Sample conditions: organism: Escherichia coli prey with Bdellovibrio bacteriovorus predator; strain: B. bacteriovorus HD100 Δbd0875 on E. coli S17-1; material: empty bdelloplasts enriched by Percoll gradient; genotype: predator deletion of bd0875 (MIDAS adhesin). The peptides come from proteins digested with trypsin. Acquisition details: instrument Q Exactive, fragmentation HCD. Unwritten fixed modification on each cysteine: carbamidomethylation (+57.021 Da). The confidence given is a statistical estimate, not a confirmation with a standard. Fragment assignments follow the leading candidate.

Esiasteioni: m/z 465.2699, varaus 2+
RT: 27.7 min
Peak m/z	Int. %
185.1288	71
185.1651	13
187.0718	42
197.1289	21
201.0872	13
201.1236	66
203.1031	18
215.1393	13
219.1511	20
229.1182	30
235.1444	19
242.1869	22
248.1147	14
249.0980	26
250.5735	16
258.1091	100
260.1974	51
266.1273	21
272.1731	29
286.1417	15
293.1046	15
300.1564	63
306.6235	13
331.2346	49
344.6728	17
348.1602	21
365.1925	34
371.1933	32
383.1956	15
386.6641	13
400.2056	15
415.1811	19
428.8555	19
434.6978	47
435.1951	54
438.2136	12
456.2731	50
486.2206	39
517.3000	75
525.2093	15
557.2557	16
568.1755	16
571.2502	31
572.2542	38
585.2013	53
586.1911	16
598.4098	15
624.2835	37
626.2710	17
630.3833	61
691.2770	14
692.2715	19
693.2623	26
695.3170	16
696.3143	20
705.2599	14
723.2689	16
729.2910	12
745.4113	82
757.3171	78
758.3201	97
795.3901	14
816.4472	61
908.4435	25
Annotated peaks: y2 +LK at 260.1974 | y3 +A at 331.2346 | y5 +GE at 517.3000 | y6 +I at 630.3833 | y7 +D at 745.4113 | y8 +A at 816.4472 | b2 +LA at 185.1288 | b3 +D at 300.1564 | y2-H2O at 242.1869 | GEA internal at 258.1091 | DIG internal at 286.1417 | IGEA internal at 371.1933 | DIGE internal at 415.1811
Likeliest peptide: LADIGEALK
How sure: 0.99
Chemical formula: C41H72N10O14
Intensity explained: 35%
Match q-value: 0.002
Termini: one end was not made by the enzyme
Order taken from the database: G5-E6, L8-K9